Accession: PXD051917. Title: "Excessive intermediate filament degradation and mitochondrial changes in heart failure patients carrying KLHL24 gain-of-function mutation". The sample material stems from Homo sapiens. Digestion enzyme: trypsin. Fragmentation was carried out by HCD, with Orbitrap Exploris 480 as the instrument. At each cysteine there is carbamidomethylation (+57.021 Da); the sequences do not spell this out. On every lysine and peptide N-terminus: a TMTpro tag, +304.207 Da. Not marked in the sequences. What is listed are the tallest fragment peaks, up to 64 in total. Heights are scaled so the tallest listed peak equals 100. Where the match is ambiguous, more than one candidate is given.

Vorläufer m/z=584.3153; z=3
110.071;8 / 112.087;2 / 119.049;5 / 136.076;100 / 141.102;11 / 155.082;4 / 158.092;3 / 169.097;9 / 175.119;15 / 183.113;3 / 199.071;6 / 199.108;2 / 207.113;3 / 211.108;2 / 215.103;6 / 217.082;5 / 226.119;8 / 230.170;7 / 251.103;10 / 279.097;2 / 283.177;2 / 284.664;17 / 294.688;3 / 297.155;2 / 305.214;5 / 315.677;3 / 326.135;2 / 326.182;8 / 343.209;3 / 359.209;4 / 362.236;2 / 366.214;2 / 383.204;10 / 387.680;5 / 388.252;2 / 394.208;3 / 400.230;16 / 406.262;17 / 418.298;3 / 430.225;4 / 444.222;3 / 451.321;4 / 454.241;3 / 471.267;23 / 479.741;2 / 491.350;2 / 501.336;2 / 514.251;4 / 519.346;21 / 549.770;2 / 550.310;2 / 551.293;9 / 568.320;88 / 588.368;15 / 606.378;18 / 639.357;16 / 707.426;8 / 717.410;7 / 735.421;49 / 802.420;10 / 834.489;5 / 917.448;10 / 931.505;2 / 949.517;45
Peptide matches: {"TLSEVDYAPAGPAR": 0.99}
Mods: only the fixed ones
Formula: C71[13C]7H124N18[15N]2O25
Share of listed intensity explained: 88%
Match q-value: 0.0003
Source protein: Phosphatidylinositol 3,4,5-trisphosphate 5-phosphatase 2 (INPPL1, O15357)
Species: Homo sapiens
Neutral mass: 1749.924 Da
Residues whose order the peaks leave open: P12-A13
Peak identities: immonium R-NH3 (112.09) | immonium Y (136.08) | internal AP-CO (141.10) | internal GP (155.08) | y1-NH3 (158.09) | internal AP (169.10) | y1 (175.12) | internal SE-H2O (199.07) | internal VD (215.10) | internal SE (217.08) | internal PAG (226.12) | internal DY-CO (251.10) | internal DY (279.10) | y6^2 (284.66) | internal APAG (297.16) | cleaved tag (305.21) | y3-NH3 (326.18) | y3 (343.21) | y4-NH3 (383.20) | internal PAGPA (394.21) | y4 (400.23) | b1 (406.26) | y5-NH3 (454.24) | y5 (471.27) | a2 (491.35) | b2-H2O (501.34) | b2 (519.35) | y6-NH3 (551.29) | y6 (568.32) | b3-H2O (588.37) | b3 (606.38) | y7 (639.36) | a4 (707.43) | b4-H2O (717.41) | b4 (735.42) | y8 (802.42) | b5 (834.49) | y9 (917.45) | b6-H2O (931.51) | b6 (949.52)